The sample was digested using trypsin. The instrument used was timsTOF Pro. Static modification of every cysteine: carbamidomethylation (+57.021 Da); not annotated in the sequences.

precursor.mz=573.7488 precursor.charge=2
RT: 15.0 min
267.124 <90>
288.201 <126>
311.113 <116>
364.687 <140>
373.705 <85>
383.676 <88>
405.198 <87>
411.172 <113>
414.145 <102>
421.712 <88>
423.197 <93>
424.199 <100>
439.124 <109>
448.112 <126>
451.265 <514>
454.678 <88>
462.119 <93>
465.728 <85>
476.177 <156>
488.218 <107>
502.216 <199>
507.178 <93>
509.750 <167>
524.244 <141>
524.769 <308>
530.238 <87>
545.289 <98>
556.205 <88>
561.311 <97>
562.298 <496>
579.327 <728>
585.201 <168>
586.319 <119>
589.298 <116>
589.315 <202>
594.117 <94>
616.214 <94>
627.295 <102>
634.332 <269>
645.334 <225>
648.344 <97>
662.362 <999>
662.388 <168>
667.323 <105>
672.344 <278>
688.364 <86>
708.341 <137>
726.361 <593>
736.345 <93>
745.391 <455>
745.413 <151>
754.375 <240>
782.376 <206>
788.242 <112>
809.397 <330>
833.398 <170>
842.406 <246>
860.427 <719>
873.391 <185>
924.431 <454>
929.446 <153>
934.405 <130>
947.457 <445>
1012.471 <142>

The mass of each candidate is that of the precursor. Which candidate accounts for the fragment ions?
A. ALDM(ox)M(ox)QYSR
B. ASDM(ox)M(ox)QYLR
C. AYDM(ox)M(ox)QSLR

B.

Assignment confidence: 99%
Peak annotations:
288.201 y(2)
451.265 y(3)
561.311 y(4)-H2O
562.298 y(4)-NH3
579.327 y(4)
662.362 y(5)-CH4SO
726.361 y(5)
809.397 y(6)-CH4SO
873.391 y(6)